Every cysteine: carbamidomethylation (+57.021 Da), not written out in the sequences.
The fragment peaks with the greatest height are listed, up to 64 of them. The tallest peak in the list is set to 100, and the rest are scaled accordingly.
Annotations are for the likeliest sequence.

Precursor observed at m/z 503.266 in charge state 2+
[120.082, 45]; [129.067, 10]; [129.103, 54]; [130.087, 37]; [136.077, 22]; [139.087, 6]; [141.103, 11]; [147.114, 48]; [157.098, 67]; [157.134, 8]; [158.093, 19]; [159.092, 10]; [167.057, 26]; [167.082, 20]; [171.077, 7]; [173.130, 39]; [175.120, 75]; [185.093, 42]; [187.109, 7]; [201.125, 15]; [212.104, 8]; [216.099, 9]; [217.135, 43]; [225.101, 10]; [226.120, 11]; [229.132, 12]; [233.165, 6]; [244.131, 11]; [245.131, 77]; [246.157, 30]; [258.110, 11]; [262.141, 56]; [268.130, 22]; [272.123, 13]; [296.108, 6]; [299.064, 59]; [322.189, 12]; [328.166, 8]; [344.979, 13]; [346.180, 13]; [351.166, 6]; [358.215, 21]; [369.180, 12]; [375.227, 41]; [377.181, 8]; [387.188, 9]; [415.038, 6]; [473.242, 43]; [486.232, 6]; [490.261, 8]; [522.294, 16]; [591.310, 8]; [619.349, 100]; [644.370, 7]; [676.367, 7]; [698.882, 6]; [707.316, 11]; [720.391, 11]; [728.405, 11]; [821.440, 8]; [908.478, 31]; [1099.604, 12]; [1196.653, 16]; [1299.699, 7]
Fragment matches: 147.11 -> y(1) +K, 262.14 -> y(2) +D, 375.23 -> y(3) +I, 522.29 -> y(4) +F, 619.35 -> y(5) +P, 720.39 -> y(6) +T, 821.44 -> y(7) +T, 908.48 -> y(8) +S, 185.09 -> b(2) +PS, 387.19 -> b(4) +TT, 129.10 -> y(1)-H2O, 130.09 -> y(1)-NH3, 244.13 -> y(2)-H2O, 167.08 -> b(2)-H2O, 268.13 -> b(3)-H2O, 369.18 -> b(4)-H2O, 157.10 -> a(2), 217.14 -> int PF-CO, 245.13 -> int PF, 328.17 -> int TPF-H2O, 346.18 -> int TPF, 358.22 -> int PFI, 473.24 -> int PFID, 120.08 -> immonium F
Shortlist:
- PSTTPFIDK, probability 99%
PTMs: none | Share of listed intensity explained: 59% | Bonds covered: 8 of 8 | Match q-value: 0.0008 | From protein: Microtubule-associated protein 4 (MAP4, P27816) | Protein's organism: Homo sapiens | Measured neutral mass: 1004.517 Da | Stretches of unproven order: none

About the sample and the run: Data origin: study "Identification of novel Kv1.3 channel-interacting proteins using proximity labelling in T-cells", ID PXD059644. The material is from Homo sapiens. Sample details: strain: Jurkat clone E6-1; material: cells; medium: RPMI-1640 with 10% FBS. Cleavage enzyme: trypsin. Spectrometer: Q Exactive. Processing: isotope clusters collapsed and converted to charge 1; other peaks left as measured.